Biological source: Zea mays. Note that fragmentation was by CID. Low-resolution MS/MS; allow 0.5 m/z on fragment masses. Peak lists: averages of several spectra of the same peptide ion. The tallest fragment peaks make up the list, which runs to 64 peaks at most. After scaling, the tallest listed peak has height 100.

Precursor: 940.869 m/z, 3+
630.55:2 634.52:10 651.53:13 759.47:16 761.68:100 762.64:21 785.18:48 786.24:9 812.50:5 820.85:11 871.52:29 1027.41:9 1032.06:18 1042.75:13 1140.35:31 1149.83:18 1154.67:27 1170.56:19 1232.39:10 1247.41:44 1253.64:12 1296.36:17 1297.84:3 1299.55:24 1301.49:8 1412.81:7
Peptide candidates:
- [+229.1629]-VNVSELAVEELRVPEYLQFK[+229.1629] [fairly confident]
Matched intensity: 60%; Protein: Sucrose synthase 2 (SUS1, P49036)
Fragment annotation:
630.55 2 unknown
634.52 10 y3-NH3
651.53 13 y3
759.47 16 unknown
761.68 100 y10(2+)
762.64 21 unknown
785.18 48 b12(2+)
786.24 9 unknown
812.50 5 unknown
820.85 11 unknown
871.52 29 b6
1027.41 9 unknown
1032.06 18 y15(2+)
1042.75 13 unknown
1140.35 31 y17(2+)
1149.83 18 b18(2+)
1154.67 27 unknown
1170.56 19 b9
1232.39 10 unknown
1247.41 44 unknown
1253.64 12 unknown
1296.36 17 unknown
1297.84 3 unknown
1299.55 24 b10
1301.49 8 unknown
1412.81 7 b11